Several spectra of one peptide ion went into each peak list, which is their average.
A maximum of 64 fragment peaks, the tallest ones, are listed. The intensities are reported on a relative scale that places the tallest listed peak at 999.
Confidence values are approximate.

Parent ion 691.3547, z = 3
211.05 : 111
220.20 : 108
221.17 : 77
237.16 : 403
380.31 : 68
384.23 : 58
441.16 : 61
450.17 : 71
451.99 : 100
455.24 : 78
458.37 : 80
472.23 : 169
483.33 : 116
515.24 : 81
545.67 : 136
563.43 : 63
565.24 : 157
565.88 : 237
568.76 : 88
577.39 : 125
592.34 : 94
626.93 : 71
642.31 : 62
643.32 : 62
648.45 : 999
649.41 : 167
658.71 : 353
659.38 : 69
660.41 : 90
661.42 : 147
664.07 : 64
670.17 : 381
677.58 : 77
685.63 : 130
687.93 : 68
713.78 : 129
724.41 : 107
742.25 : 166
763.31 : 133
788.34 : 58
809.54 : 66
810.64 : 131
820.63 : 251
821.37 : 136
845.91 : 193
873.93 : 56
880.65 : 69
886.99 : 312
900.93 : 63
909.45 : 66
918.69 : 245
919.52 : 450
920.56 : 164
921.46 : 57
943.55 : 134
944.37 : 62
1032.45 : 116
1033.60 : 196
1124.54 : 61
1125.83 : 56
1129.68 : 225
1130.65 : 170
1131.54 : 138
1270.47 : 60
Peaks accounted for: 648.45 [y6] | 763.31 [y7] | 919.52 [y9] | 1129.68 [y11] | 565.24 [y11++] | 809.54 [y15++] | 918.69 [y17++] | 658.71 [y18+++] | 237.16 [b2] | 384.23 [b3] | 455.24 [b4] | 592.34 [b5] | 943.55 [b8] | 472.23 [b8++] | 577.39 [b10++] | 626.93 [b11++] | 685.63 [prec-H2O+++] | 649.41 [y6 13C] | 920.56 [y9 13C] | 944.37 [b8 13C] | 1130.65 [y11 13C]
Shortlist:
1. VHM[Oxidation]AHITHPLVGDPVYGGR: 99%
Modified residues: oxidation on M3 | Elemental formula: C92H142N28O25S | Source protein: Ribosomal large subunit pseudouridine synthase D (rluD, P33643) | Location: 238-256

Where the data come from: Sample: Escherichia coli. Fragmentation by HCD. Fragment m/z values are accurate only to about 0.5.